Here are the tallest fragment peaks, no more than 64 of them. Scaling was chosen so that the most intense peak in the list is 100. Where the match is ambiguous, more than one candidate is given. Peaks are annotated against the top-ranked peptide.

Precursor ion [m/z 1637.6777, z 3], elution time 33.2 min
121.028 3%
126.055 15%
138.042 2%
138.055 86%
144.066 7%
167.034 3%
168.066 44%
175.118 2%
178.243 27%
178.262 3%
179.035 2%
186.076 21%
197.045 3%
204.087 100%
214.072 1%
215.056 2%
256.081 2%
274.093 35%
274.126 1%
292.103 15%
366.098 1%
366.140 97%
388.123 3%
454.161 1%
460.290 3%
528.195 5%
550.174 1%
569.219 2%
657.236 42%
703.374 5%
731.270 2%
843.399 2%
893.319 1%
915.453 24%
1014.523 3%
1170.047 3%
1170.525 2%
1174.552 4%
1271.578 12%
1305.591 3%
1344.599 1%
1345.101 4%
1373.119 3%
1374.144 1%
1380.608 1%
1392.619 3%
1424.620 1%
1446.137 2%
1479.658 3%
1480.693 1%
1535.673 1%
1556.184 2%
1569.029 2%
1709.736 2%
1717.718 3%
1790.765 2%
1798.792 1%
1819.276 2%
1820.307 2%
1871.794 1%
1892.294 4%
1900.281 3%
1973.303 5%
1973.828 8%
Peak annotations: [(175.118, "y(1) +R"), (460.290, "y(4) +TAI"), (703.374, "y(6) +QD"), (915.453, "y(8) +PD"), (1014.523, "y(9) +V"), (1174.552, "y(10) +C(cam)"), (1305.591, "y(11) +M"), (1392.619, "y(12) +S"), (1479.658, "y(13) +S"), (1424.620, "b(13)"), (843.399, "b(8)-NH3"), (138.055, "oxonium HexNAc fragment"), (144.066, "oxonium HexNAc fragment"), (168.066, "oxonium HexNAc-2H2O"), (186.076, "oxonium HexNAc-H2O"), (204.087, "oxonium HexNAc"), (274.093, "oxonium NeuAc-H2O"), (292.103, "oxonium NeuAc"), (366.140, "oxonium HexHexNAc"), (528.195, "oxonium Hex2HexNAc"), (657.236, "oxonium HexHexNAcNeuAc"), (1170.047, "Y0++"), (1271.578, "Y1++"), (1344.599, "Y1+Fuc++"), (1373.119, "Y2++"), (1446.137, "Y2+Fuc++"), (1345.101, "Y1+Fuc++ 13C")]
First choice: GLTFQQNASSMC(cam)VPDQDTAIR with an N-glycan of about 2571 Da, composition not settled, taking the precursor as the M+1 isotope peak
Probability correct: 90%
Neutral mass: 4910.011 Da

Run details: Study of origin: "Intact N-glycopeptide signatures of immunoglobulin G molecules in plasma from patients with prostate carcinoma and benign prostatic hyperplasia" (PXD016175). Sample: Homo sapiens. Recorded for this sample: material: blood plasma, purified IgG; clinical group: prostate carcinoma; extract: HILIC N-glycopeptide enrichment. Protease: trypsin. Tandem mass spectra were obtained on Orbitrap Fusion Lumos by means of HCD fragmentation.